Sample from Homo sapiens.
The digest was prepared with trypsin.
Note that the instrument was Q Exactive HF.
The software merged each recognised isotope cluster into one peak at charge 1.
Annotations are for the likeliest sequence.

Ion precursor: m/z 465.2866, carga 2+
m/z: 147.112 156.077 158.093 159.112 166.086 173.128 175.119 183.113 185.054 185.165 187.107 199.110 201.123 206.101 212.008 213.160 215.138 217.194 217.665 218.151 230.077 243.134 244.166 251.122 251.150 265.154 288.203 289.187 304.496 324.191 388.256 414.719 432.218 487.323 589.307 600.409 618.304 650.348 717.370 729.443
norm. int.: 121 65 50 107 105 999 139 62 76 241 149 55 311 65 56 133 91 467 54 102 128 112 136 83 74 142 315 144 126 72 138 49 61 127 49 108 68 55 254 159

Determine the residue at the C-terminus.
K (lysine).

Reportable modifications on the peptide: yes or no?
No, nothing to report.

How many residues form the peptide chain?
9 amino acid residues.

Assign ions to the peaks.
147.112 is y1; 218.151 is y2; 289.187 is y3; 388.256 is y4; 487.323 is y5; 244.166 is y5^2; 600.409 is y6; 729.443 is y7; 201.123 is b2; 183.113 is b2-18; 173.128 is a2; 185.165 is int LV-28; 213.160 is int LV; 215.138 is int LE-28; 243.134 is int LE

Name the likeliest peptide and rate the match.
1. SLELVVAAK, probability 99%

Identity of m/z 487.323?
You are looking at y5 at m/z 487.323, which corresponds to the last 5 residues (VVAAK), charge 1+.

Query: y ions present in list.
y1, y2, y3, y4, y5, y6 and y7.

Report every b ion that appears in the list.
b2.

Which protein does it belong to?
Palladin (PALLD, Q8WX93), residues 1220 to 1228.